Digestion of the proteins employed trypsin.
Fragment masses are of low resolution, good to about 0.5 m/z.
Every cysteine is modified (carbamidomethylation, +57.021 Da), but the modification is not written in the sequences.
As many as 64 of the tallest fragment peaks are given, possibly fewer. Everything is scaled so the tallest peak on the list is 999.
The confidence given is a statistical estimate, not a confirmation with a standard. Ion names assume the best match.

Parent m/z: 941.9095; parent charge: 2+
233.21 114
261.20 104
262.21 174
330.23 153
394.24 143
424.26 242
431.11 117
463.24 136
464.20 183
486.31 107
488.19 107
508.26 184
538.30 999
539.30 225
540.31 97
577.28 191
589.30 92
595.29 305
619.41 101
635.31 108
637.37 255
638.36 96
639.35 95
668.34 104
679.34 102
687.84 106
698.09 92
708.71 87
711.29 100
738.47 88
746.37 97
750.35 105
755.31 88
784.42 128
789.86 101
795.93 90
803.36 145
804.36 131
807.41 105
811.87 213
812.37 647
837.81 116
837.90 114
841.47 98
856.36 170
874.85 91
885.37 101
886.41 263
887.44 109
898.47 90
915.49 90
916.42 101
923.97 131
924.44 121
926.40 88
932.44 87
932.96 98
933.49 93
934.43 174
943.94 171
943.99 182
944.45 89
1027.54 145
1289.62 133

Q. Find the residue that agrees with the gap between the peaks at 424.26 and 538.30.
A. Peak-to-peak difference 114.04; matches asparagine (N), residue mass 114.04.

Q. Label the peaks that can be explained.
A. 424.26: y3 +YNK; 538.30: y4 +N; 637.37: y5 +V; 784.42: y6 +F; 898.47: y7 +N; 1027.54: y8 +E; 811.87: y13²⁺; 885.37: y14²⁺ +F; 508.26: b4; 595.29: b5 +S; 755.31: b6 +C; 856.36: b7 +T; 619.41: y5-H2O; 577.28: b5-H2O; 233.21: a2; 261.20: y2 or b2; 932.96: p-H2O²⁺; 539.30: y4 M+1; 638.36: y5 M+1

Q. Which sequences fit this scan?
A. IFCSSCTENFVNYNK (very high)

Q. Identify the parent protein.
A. E3 ubiquitin-protein ligase PIB1 (PIB1, Q06651), residues 45 to 59.

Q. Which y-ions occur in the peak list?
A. y3, y4, y5, y6, y7, y8, y13 and y14.

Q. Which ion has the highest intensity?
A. For m/z 538.30, the assignment is y4: the last 4 residues (NYNK), charge 1+.